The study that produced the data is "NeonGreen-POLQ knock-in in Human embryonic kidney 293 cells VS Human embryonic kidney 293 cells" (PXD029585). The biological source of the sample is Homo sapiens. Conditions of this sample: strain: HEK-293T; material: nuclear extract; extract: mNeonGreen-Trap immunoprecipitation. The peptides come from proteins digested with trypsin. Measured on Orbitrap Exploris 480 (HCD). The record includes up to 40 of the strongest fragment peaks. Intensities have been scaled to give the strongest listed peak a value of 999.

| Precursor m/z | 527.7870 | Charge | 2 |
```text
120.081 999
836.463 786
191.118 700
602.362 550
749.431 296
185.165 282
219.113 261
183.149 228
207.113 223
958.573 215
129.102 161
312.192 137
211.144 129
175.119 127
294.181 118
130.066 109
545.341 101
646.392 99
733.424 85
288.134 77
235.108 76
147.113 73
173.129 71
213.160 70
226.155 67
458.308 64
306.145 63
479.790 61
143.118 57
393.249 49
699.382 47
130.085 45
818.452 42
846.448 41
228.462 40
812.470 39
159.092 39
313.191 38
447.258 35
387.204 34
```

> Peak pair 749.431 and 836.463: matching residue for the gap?
The peaks are 87.032 apart, matching serine (S) with residue mass 87.032.

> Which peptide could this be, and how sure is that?
AFSFGSGLIR
How sure: very high, 99%

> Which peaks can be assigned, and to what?
120.081 = Imm-F; 836.463 = y8; 191.118 = a2; 602.362 = y6; 749.431 = y7; 219.113 = b2; 207.113 = int. FS-28; 175.119 = y1; 545.341 = y5; 288.134 = b3-18; 235.108 = int. FS; 458.308 = y4; 306.145 = b3; 818.452 = y8-18

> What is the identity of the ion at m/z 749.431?
The ion y7 gives the peak at m/z 749.431; it corresponds to the last 7 residues (FGSGLIR), charge 1+.

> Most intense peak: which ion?
The ion at m/z 120.081 is Imm-F, corresponding to the immonium ion of phenylalanine.

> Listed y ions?
y1, y4, y5, y6, y7 and y8.